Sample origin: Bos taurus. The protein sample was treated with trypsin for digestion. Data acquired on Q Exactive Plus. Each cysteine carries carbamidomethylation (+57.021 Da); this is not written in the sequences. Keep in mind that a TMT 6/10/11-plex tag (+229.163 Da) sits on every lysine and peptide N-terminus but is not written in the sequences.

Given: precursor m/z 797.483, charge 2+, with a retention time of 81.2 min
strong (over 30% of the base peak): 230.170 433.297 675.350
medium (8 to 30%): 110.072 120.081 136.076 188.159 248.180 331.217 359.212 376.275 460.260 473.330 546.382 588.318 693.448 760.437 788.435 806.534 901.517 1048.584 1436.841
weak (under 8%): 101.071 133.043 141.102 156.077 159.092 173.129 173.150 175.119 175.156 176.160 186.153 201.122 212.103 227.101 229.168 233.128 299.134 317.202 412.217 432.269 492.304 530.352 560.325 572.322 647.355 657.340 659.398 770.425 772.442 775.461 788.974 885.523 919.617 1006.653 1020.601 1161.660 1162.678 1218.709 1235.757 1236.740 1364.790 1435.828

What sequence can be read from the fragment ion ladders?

With a charge of 2+, the precursor at m/z 797.483 amounts to 1592.951 Da as a neutral molecule.

We read the y series from the C-terminus, starting from water plus a proton (19.018):
y1 376.275: +357.257 = K(+229.16)
y2 433.297: +57.022 = G
y3 546.382: +113.085 = L/I
y4 693.448: +147.066 = F
y5 806.534: +113.086 = L/I
y6 919.617: +113.083 = L/I
y7 1006.653: +87.036 = S
y9 1235.757: +229.104 = a gap consistent with Q + T
Step from the final y ion to the whole peptide (MH+): 358.20 = E with the terminal +229.16

We read the b series from the N-terminus, starting from a proton (1.007):
b1 359.212: +358.205 = E with the terminal +229.16
b2 460.260: +101.048 = T
b3 588.318: +128.058 = Q
b4 675.350: +87.032 = S
b5 788.435: +113.085 = L/I
b6 901.517: +113.082 = L/I
b7 1048.584: +147.067 = F
b8 1161.660: +113.076 = L/I
What is left from the last b ion to MH+ less water: 414.29 = a gap consistent with G + K(+229.16)

The peptide in the match is ETQSIIFLGK, at 1592.954 Da by calculation. The masses do not tell L from I, so that choice is not read from the ladders.

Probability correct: 99%
Fragment assignments:
- 230.170: cleaved tag
- 433.297: y2
- 675.350: b4
- 376.275: y1
- 788.435: b5
- 693.448: y4
- 901.517: b6
- 359.212: b1
- 120.081: Imm-F
- 806.534: y5
- 588.318: b3
- 331.217: a1
- 1048.584: b7
- 546.382: y3
- 460.260: b2
- 760.437: a5
- 770.425: b5-H2O
- 647.355: a4
- 919.617: y6
- 657.340: b4-H2O
- 560.325: a3
- 1235.757: y9
- 1006.653: y7
- 432.269: a2
- 1161.660: b8
- 101.071: Imm-Q
- 173.129: internal SI-CO
- 201.122: internal SI
- 788.974: prec-NH3++